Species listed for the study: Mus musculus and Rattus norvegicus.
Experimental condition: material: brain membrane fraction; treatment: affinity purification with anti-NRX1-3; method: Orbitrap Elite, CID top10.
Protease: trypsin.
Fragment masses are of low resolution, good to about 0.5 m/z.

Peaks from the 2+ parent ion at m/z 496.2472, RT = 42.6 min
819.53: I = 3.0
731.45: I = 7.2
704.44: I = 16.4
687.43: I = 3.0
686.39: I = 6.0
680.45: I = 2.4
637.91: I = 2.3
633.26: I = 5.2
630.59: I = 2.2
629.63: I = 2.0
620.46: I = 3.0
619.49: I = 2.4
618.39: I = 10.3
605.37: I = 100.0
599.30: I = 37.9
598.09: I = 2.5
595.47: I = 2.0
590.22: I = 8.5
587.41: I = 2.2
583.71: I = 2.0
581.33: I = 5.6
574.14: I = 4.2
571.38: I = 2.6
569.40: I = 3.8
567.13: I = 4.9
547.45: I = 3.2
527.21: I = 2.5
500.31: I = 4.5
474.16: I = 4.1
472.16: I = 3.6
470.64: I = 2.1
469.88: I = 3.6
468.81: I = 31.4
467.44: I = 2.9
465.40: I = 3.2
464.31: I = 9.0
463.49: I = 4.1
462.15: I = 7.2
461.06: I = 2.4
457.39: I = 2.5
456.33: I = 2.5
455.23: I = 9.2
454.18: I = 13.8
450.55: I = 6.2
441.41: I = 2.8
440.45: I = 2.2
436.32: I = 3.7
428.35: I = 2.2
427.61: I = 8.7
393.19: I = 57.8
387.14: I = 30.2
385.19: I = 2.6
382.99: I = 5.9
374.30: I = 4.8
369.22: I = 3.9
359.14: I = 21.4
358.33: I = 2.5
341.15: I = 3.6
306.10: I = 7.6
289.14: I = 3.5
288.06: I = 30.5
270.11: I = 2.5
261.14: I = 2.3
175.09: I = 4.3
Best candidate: DGDVLVSMR
Chance of being right: 99%
Other contenders: -
PTMs: none
Precursor mass error: -0.6 ppm
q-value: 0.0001
Order not shown by the fragments: D1-G2
Ion assignments: 175.09 y1; 270.11 b3-H2O; 288.06 b3; 306.10 y2; 359.14 a4; 369.22 b4-H2O; 387.14 b4; 393.19 y3; 500.31 b5; 581.33 b6-H2O; 587.41 y5-H2O; 599.30 b6; 605.37 y5; 704.44 y6; 819.53 y7